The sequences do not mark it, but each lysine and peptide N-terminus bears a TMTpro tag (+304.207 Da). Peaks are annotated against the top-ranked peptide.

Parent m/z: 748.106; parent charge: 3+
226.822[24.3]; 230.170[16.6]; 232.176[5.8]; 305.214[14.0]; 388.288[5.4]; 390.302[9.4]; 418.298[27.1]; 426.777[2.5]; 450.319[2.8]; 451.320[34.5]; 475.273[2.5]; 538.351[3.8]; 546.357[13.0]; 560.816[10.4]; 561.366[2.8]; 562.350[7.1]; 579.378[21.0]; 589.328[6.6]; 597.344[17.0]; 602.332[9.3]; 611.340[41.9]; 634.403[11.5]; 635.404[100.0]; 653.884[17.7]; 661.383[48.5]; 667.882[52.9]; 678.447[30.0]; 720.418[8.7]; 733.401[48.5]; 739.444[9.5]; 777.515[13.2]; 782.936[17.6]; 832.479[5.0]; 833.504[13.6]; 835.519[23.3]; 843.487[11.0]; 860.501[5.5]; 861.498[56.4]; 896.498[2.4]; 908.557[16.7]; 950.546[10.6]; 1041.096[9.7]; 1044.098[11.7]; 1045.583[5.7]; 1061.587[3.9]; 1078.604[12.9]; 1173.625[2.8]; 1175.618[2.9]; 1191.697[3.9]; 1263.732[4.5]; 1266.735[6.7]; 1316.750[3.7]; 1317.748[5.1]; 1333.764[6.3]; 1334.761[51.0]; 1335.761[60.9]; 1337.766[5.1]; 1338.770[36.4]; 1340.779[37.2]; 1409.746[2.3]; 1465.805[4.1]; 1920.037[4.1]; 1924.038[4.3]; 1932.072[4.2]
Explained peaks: y_1 +K 451.320; y_2 +Q 579.378; y_3 +V 678.447; y_4 +V 777.515; y_5 +M 908.557; b_2^2+ +KD 426.777; b_5^2+ +D(-h2o)GN 560.816; b_6^2+ +T 611.340; b_7 +I 1334.761; b_7^2+ 667.882; b_8 +M 1465.805; b_8^2+ 733.401; b_9^2+ +V 782.936; b_11^2+ +VQ 896.498; y_2-18 561.366; y_2-17 562.350; b_2-17 835.519; b_6-18^2+ 602.332; b_7-18 1316.750; whole tag 305.214; b_7-18 isotope 1317.748; b_7 isotope 1335.761
Assignment: KDD(-h2o)GNTIMVVQK
Reliability: moderate
Other contenders: KDDGNT(-h2o)IMVVQK (very low)
The site of the modification is ambiguous.
Precursor neutral mass: 2241.296 Da

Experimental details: Proteolysis was carried out with trypsin. These spectra were measured on Orbitrap Fusion Lumos.